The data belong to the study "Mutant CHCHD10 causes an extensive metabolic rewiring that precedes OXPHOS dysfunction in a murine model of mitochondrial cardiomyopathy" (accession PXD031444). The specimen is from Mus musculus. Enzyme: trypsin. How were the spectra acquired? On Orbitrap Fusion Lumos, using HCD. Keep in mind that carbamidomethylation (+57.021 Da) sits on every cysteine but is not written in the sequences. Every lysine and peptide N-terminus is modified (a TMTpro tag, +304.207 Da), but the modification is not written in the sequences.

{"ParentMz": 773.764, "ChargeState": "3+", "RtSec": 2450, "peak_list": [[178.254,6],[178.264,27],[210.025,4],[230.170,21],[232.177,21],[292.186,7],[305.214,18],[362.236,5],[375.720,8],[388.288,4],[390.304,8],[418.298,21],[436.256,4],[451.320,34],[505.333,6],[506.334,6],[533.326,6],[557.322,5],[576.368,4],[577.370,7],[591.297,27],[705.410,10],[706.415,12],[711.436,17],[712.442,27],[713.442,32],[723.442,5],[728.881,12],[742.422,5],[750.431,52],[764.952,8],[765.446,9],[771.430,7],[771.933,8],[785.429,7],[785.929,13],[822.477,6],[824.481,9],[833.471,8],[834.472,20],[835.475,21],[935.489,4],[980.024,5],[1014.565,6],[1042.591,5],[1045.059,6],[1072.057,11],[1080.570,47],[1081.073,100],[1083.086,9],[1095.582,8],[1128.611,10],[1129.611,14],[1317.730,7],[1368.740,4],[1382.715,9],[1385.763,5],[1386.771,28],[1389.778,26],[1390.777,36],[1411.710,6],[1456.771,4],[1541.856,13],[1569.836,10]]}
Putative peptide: GPSGFRGPAGPNGIP[Oxidation]GEK
Conf.: less likely
Measured neutral mass: 2318.270 Da
Explained peaks: 750.43 y4, 451.32 y1, 305.21 whole tag, 1541.86 a14, 785.93 b14(2+) M+1, 728.88 b13(2+), 1569.84 b14, 1382.72 b12-NH3, 375.72 y4(2+), 785.43 b14(2+), 362.24 b1, 557.32 y8-H2O(2+), 1456.77 b13